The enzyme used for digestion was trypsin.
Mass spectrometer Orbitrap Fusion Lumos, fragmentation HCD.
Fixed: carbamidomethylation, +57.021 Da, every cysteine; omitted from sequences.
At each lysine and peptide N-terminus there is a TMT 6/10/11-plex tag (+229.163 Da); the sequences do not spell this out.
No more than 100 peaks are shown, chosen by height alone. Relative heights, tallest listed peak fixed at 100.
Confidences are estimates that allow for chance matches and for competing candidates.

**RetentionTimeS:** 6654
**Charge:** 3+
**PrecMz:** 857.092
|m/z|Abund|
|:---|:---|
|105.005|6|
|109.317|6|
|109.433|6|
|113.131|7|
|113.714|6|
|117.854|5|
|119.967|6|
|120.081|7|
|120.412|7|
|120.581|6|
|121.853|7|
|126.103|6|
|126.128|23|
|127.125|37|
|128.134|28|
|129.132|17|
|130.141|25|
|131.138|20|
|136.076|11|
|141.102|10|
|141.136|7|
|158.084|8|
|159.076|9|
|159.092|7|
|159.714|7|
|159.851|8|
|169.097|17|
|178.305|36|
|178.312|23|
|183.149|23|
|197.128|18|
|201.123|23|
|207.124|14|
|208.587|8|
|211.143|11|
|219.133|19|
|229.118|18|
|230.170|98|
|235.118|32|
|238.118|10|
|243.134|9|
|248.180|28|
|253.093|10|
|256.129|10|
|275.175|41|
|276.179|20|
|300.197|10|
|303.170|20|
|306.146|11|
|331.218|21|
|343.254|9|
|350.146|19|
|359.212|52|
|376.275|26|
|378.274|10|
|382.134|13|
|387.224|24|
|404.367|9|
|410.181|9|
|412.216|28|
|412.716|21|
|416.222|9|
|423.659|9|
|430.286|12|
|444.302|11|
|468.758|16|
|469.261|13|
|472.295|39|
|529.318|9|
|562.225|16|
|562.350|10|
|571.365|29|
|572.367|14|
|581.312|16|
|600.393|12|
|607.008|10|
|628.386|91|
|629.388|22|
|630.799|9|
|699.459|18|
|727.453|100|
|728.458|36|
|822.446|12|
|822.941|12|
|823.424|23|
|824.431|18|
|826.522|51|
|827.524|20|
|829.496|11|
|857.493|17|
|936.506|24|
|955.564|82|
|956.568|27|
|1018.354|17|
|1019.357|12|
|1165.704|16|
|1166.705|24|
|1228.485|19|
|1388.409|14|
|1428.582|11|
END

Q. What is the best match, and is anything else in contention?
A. EIVGVVEPLPHDETYCDPASL
Assignment confidence: 99%
Lower-ranked matches: none close

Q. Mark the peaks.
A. 126.128 [tag reporter], 127.125 [tag reporter], 128.134 [tag reporter], 129.132 [tag reporter], 130.141 [tag reporter], 131.138 [tag reporter], 136.076 [Y immonium], 201.123 [y2-H2O], 219.133 [y2], 230.170 [tag ion], 238.118 [int(PAS-H2O)], 256.129 [int(PAS)], 331.218 [a1], 350.146 [int(PHD)], 359.212 [b1], 382.134 [int(HDE)], 387.224 [y4], 444.302 [a2], 472.295 [b2], 571.365 [b3], 572.367 [b3+i], 600.393 [a4], 628.386 [b4], 629.388 [b4+i], 699.459 [a5], 727.453 [b5], 728.458 [b5+i], 822.446 [b13(2+)], 822.941 [b13(2+)+i], 826.522 [b6], 827.524 [b6+i], 955.564 [b7], 956.568 [b7+i], 1165.704 [b9]